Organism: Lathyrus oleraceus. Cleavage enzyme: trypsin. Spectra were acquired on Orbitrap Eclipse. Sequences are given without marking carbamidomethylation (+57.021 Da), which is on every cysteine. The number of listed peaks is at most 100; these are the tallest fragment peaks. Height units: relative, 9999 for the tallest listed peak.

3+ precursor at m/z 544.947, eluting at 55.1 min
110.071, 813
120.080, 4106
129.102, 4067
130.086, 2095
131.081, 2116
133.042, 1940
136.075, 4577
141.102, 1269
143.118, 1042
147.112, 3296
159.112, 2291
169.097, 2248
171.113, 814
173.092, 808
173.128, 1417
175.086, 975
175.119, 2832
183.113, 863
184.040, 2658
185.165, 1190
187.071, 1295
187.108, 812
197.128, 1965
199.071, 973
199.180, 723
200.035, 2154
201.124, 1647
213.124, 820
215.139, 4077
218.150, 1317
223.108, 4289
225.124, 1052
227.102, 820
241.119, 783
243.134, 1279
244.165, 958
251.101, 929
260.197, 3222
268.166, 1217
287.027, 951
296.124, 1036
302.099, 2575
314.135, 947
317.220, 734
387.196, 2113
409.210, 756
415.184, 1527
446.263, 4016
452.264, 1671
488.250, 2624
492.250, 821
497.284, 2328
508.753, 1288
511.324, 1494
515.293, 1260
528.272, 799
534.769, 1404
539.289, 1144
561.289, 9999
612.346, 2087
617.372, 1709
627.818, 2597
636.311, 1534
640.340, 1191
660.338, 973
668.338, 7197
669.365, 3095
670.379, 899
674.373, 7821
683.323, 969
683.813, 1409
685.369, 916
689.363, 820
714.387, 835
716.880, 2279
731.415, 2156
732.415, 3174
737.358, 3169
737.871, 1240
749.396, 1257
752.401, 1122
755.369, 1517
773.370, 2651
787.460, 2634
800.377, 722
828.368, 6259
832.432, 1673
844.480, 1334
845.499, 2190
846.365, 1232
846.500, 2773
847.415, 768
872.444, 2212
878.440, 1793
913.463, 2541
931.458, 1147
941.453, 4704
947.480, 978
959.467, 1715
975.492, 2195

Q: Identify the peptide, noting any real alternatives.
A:
  EAIRSECLIDGELK (confidence 0.99)

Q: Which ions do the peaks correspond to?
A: 561.289 -> y5; 674.373 -> y6; 668.338 -> b6-H2O; 828.368 -> b7-H2O; 941.453 -> b8-H2O; 129.102 -> y1-H2O; 446.263 -> y4; 147.112 -> y1; 260.197 -> y2; 787.460 -> y7; 302.099 -> int DGE; 716.880 -> y12²⁺; 130.086 -> y1-NH3; 133.042 -> C(cam) immonium; 959.467 -> b8; 452.264 -> b4-H2O; 415.184 -> b7-NH3²⁺; 539.289 -> b5-H2O; 752.401 -> y13²⁺; 947.480 -> y8; 660.338 -> y11²⁺; 173.092 -> a2; 528.272 -> b9-NH3²⁺

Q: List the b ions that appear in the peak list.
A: b8.

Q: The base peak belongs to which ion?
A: The peak at m/z 561.289 comes from y5, that is, the last 5 residues (DGELK), charge 1+.

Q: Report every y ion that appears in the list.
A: y1, y2, y4, y5, y6, y7, y8, y11, y12 and y13.

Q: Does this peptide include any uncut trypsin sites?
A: Yes: after R4 (1 in all).